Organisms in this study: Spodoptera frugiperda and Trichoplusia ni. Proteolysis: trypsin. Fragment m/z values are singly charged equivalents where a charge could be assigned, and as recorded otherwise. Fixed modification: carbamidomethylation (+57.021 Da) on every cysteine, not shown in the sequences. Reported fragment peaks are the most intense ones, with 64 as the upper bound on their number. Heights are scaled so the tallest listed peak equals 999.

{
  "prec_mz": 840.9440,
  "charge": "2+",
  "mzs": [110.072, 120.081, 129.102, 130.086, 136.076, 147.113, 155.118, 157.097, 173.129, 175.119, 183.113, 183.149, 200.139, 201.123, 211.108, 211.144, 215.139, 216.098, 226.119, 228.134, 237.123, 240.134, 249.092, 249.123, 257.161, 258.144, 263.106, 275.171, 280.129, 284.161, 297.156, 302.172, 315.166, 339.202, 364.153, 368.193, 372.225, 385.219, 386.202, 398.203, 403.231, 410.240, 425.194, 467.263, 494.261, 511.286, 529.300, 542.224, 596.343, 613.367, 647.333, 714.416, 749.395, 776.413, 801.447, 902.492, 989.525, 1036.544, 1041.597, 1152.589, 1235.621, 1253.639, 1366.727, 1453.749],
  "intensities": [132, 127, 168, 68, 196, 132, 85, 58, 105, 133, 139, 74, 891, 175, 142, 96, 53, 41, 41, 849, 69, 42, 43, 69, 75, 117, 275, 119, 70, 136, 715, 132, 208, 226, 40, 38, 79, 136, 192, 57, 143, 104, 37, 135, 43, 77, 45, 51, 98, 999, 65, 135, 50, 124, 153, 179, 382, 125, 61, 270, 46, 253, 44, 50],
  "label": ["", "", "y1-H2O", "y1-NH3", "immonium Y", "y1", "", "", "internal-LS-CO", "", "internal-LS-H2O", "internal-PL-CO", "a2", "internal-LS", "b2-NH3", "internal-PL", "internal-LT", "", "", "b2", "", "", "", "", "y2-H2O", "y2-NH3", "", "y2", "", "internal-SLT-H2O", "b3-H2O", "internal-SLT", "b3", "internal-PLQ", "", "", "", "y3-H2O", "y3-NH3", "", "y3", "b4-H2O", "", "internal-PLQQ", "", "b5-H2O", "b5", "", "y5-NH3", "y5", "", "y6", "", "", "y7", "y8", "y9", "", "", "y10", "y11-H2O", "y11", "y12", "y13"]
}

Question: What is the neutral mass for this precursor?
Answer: First m/z − 1.00728, then × 2: 1679.873 Da.

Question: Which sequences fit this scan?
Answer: NLSLTYSTSTPLQQK - confident, 99%

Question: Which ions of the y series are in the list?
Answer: y1, y2, y3, y5, y6, y7, y8, y9, y10, y11, y12 and y13.

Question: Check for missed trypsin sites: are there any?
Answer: It has none.

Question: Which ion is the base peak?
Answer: The ion y5 accounts for m/z 613.367: the last 5 residues (PLQQK), charge 1+.

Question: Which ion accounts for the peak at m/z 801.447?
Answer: That peak, m/z 801.447, is y7: the last 7 residues (STPLQQK), charge 1+.